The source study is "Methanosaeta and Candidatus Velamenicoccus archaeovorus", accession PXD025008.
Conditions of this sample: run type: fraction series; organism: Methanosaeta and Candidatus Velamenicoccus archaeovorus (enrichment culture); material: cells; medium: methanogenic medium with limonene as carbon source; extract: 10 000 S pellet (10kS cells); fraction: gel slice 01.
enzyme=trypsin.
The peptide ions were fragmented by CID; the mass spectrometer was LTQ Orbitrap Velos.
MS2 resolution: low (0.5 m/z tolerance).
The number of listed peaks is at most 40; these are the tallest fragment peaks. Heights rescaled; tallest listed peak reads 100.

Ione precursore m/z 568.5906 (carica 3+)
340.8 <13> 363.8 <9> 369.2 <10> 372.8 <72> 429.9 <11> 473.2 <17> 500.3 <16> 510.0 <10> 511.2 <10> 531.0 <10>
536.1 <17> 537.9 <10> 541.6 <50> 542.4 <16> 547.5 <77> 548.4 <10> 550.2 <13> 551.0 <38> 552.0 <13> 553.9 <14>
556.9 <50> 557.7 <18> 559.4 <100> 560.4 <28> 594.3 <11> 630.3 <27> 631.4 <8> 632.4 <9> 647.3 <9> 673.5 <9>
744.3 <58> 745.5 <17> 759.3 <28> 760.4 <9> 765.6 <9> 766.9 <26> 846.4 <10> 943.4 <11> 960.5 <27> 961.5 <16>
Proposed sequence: RSDSLAESNPM(ox)MGHR - likely, 80% / RSDSLAESNPMM(ox)GHR - long shot, 15%
The site of the modification is ambiguous.
Labelled peaks for the first candidate: {"y3": 369.2, "y6(2+)": 372.8, "y7(2+)": 429.9, "y8(2+)": 473.2, "y4": 500.3, "y9(2+)": 537.9, "b5": 559.4, "b5+i": 560.4, "b6": 630.3, "b6+i": 631.4, "y5": 647.3, "y12(2+)": 673.5, "y6": 744.3, "y6+i": 745.5, "b7": 759.3, "b7+i": 760.4, "b14(2+) or y14-18(2+)": 765.6, "b8": 846.4, "b9": 960.5, "b9+i": 961.5}